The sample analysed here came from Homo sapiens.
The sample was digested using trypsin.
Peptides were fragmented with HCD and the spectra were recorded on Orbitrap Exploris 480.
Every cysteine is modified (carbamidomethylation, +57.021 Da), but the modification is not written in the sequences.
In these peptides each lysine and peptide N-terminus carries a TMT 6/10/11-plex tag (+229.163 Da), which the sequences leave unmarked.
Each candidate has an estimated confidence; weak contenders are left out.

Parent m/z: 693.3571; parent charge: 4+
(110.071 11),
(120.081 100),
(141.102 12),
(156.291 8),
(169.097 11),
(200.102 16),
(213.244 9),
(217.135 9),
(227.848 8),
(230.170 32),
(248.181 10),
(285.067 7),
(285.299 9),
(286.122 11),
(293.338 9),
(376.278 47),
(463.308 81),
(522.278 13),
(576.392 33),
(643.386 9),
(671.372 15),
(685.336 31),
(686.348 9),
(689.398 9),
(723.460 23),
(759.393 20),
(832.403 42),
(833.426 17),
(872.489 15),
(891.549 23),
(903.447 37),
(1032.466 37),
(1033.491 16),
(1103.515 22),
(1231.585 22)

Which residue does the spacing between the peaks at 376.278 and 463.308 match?
Here the gap is 87.030, a match for serine (S) with its residue mass of 87.032.

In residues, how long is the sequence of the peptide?
Its length is 20 residues.

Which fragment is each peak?
- y1, 376.278
- y2, 463.308
- y3, 576.392
- y4, 723.460
- y6, 891.549
- b2, 522.278
- b3, 685.336
- b4, 832.403
- b5, 903.447
- b7, 1103.515
- b8, 1231.585
- int PA-28, 141.102
- int PA, 169.097
- int AQ, 200.102
- imm. F, 120.081
- tag ion, 230.170

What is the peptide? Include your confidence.
EYYFAEAQIADFSDPAFISK, probability 0.99

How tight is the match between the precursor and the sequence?
The calculated value is m/z 693.3559, and the resulting error is +1.8 ppm.

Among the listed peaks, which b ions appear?
b2, b3, b4, b5, b7 and b8.

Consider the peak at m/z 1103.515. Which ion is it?
m/z 1103.515 is due to b7, that is, the first 7 residues (EYYFAEA), charge 1+.